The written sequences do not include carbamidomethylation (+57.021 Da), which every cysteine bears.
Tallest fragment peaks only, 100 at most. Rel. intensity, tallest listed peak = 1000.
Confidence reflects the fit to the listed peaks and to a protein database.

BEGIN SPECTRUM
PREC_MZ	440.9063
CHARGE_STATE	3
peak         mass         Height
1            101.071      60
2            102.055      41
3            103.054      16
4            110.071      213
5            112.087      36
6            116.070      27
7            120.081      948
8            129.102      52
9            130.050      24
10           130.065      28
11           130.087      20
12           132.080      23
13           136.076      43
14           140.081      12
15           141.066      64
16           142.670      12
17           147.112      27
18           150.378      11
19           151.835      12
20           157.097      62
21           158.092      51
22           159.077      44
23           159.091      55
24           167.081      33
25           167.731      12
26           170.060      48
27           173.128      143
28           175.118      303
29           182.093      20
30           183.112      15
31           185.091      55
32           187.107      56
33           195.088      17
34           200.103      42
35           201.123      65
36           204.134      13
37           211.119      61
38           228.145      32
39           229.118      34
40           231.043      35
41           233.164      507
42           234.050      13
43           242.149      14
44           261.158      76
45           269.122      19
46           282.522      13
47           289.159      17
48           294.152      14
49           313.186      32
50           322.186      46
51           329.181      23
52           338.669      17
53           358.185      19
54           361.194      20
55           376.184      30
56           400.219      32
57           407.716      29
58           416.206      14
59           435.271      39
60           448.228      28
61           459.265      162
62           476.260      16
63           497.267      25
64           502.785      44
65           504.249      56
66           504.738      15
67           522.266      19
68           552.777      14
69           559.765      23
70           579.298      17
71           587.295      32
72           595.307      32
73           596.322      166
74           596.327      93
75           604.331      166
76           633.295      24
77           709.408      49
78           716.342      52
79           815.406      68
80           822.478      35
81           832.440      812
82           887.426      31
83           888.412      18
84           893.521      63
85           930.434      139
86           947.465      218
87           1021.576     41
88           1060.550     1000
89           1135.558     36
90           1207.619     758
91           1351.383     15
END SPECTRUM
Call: LFIDVERSWR [99%]
Modified residues: none
Precursor error: -1.2 ppm
Precursor neutral mass: 1319.697 Da
Order not shown by the fragments: V5-E6
Identified fragments: 102.055 [E immonium], 112.087 [R-NH3 immonium], 120.081 [F immonium], 158.092 [y1-NH3], 159.091 [W immonium], 175.118 [y1], 201.123 [internal ID-CO], 229.118 [internal ID], 233.164 [a2], 261.158 [b2], 294.152 [y4-NH3++], 358.185 [y5-H2O++], 361.194 [y2], 376.184 [internal FID], 407.716 [y6-H2O++], 448.228 [y3], 522.266 [y8-NH3++], 595.307 [y9-H2O++], 604.331 [y4], 716.342 [y5-NH3], 815.406 [y6-NH3], 832.440 [y6], 930.434 [y7-NH3], 947.465 [y7], 1060.550 [y8], 1207.619 [y9]

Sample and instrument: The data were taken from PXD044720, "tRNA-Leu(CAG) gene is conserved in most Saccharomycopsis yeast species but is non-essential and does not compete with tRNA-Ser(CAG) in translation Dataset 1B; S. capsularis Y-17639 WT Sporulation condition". The sample analysed here came from Saccharomycopsis capsularis. Cells from YM agar (25 °C, 24 days) lysed and digested with LysC/trypsin using Preomics iST kit, with or without iST fractionation; C18 nanoLC, 60 or 180 min gradient, Q Exactive DDA top-12 HCD. The sample: strain: Y-17639; genotype: wild type; material: cells; medium: YM agar; time: 24 days; condition: sporulation. Cleavage enzyme: trypsin. Instrument of acquisition: Q Exactive. Fragment m/z values are singly charged equivalents where a charge could be assigned, and as recorded otherwise.